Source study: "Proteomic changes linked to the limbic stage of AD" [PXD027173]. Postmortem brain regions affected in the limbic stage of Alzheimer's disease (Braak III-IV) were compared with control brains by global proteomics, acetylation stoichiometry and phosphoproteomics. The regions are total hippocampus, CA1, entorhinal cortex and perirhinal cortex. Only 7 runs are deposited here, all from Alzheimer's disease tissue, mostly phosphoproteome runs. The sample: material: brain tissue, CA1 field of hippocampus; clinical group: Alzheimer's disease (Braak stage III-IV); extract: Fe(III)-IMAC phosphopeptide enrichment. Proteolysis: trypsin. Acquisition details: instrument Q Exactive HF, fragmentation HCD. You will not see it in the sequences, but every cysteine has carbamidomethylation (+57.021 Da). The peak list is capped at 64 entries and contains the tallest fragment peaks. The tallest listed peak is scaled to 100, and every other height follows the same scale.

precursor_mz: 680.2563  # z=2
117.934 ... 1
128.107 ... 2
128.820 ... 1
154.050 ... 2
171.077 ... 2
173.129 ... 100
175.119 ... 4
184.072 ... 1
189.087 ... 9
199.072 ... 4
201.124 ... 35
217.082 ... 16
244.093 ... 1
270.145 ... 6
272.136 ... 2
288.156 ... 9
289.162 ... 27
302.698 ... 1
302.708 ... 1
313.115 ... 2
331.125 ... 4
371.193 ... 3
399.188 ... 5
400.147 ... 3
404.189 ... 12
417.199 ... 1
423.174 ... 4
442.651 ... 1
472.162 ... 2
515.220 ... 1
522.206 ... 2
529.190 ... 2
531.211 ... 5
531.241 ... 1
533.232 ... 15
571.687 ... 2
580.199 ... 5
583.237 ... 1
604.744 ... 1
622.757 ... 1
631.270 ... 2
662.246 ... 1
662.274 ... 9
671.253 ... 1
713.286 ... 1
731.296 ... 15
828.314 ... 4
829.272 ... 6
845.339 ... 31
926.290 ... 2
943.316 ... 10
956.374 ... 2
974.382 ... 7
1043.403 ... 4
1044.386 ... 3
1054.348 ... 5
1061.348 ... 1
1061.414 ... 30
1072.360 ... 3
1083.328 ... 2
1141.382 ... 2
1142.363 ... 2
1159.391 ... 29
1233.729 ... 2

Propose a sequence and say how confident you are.
SLSENS(ph)EEDNR, probability 0.99

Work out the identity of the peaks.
[(175.12, "y1"), (289.16, "y2"), (404.19, "y3"), (533.23, "y4"), (662.27, "y5"), (829.27, "y6"), (943.32, "y7"), (472.16, "y7²⁺"), (1072.36, "y8"), (1159.39, "y9"), (580.20, "y9²⁺"), (201.12, "b2"), (288.16, "b3"), (417.20, "b4"), (531.24, "b5"), (272.14, "y2-NH3"), (515.22, "y4-H2O"), (731.30, "y6-H3PO4"), (845.34, "y7-H3PO4"), (926.29, "y7-NH3"), (423.17, "y7-H3PO4²⁺"), (974.38, "y8-H3PO4"), (1054.35, "y8-H2O"), (1061.41, "y9-H3PO4"), (1141.38, "y9-H2O"), (1142.36, "y9-NH3"), (531.21, "y9-H3PO4²⁺"), (571.69, "y9-NH3²⁺"), (270.15, "b3-H2O"), (399.19, "b4-H2O"), (173.13, "a2"), (631.27, "parent-H3PO4²⁺"), (671.25, "parent-H2O²⁺"), (189.09, "internal SE-CO"), (199.07, "internal SE-H2O"), (217.08, "internal SE"), (244.09, "internal EN"), (313.12, "internal SEN-H2O"), (331.13, "internal SEN")]

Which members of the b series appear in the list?
b2, b3, b4 and b5.

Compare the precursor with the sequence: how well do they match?
The error is -0.5 ppm, given a calculated m/z of 680.2566.

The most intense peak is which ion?
Assignment for m/z 173.129: a2, i.e. the first 2 residues (SL), charge 1+, minus CO.

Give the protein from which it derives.
Receptor-type tyrosine-protein phosphatase zeta (PTPRZ1, P23471), residues 1476 to 1486.